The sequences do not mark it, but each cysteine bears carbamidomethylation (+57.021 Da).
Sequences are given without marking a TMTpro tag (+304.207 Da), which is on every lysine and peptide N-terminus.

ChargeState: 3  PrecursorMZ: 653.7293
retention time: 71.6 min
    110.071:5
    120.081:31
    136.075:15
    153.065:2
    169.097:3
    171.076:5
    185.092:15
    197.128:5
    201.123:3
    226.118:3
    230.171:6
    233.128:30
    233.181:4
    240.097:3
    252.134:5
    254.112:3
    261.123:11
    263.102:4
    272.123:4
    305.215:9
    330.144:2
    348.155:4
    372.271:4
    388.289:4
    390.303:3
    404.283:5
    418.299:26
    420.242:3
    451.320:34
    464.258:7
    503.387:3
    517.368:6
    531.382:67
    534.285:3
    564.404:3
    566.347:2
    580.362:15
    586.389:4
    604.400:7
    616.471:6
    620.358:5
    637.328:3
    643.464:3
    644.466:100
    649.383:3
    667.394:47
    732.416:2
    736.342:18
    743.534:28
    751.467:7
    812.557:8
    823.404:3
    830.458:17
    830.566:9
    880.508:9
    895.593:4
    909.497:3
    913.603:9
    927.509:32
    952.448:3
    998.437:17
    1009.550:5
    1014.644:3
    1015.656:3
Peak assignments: y1 (451.320); y2 (580.362); y3 (667.394); y4 (830.458); y5 (927.509); y5^2 (464.258); b1 (418.299); b2 (531.382); b3 (644.466); b4 (743.534); b5 (830.566); y3-H2O (649.383); y5-H2O (909.497); b5-H2O (812.557); b6-H2O (913.603); b7-H2O (1014.644); a1 (390.303); a2 (503.387); a3 (616.471); internal PY-CO (233.128); internal PY (261.123); internal PYS-H2O (330.144); internal PYS (348.155); Y immonium (136.075); whole tag (305.215); b7-H2O isotope (1015.656)
Candidates:
1. LLIVSTTPYSEK [0.99]
Molecular formula: C78[13C]14H153N15[15N]4O26
Error: +3.8 ppm
Bonds covered: 10 of 11
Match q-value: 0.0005
Species: Homo sapiens

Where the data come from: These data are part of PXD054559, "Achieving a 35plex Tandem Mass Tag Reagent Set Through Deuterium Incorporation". In terms of species, the sample is from Homo sapiens. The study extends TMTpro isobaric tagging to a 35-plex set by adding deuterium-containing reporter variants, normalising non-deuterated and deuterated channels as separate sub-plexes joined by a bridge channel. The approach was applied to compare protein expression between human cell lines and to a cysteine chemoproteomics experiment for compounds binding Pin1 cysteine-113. Conditions of this sample: material: cells. Proteins were subjected to digestion with trypsin. The technique used to fragment the peptides was HCD.